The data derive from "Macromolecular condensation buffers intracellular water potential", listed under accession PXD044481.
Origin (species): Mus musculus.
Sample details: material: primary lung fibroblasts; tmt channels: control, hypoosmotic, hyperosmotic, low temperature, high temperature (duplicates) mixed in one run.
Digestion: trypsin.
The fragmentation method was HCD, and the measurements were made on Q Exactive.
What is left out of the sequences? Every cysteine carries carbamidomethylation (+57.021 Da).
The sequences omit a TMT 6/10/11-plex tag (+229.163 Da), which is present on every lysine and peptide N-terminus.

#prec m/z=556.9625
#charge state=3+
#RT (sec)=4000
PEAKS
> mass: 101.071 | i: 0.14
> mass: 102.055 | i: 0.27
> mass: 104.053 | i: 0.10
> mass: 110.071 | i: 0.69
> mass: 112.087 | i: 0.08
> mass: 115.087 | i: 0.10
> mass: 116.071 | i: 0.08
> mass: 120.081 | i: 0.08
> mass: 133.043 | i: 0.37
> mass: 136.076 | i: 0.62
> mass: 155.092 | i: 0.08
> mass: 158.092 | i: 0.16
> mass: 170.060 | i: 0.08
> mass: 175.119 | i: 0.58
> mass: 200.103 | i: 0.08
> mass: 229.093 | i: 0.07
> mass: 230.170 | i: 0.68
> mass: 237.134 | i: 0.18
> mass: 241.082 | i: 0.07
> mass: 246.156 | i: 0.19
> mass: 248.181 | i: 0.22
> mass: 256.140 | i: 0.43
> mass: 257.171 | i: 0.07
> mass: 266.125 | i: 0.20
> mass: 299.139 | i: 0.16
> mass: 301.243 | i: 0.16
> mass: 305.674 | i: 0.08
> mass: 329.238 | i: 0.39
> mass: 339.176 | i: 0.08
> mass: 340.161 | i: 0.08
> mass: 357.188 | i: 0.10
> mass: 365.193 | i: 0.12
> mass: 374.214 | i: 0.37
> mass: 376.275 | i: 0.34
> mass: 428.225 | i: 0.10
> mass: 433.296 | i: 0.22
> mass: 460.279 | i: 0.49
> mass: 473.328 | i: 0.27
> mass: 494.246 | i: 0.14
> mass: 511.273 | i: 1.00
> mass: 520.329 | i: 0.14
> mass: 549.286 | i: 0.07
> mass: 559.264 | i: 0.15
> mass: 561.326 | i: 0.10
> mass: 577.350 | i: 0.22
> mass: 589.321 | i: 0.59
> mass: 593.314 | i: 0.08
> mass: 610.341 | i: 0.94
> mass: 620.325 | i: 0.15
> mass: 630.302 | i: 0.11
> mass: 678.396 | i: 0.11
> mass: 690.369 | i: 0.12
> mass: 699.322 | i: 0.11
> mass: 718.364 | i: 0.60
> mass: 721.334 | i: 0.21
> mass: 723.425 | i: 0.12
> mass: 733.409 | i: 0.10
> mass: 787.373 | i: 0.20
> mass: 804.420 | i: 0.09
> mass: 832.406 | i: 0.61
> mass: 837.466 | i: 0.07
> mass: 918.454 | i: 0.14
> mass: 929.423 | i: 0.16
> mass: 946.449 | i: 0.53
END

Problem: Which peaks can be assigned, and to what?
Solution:
175.119 → y1
246.156 → y2
374.214 → y3
511.273 → y4
256.140 → y4^2
610.341 → y5
305.674 → y5^2
723.425 → y6
837.466 → y7
329.238 → b1
460.279 → b2
589.321 → b3
718.364 → b4
832.406 → b5
946.449 → b6
158.092 → y1-17
357.188 → y3-17
494.246 → y4-17
593.314 → y5-17
929.423 → b6-17
301.243 → a1
561.326 → a3
690.369 → a4
918.454 → a6
200.103 → int(QA)
229.093 → int(NN)
237.134 → int(VH)
266.125 → int(HQ)
365.193 → int(VHQ)
101.071 → imm Q
102.055 → imm E
104.053 → imm M
110.071 → imm H
112.087 → imm R-17
230.170 → whole tag

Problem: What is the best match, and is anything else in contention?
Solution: VMEENNIVHQAR
Conf.: 99%

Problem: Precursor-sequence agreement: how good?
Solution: Using the theoretical m/z of 556.9612, one obtains an error of +2.4 ppm.

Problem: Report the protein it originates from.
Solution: Oxysterol-binding protein (Osbpl7, A2A716), residues 788 to 799.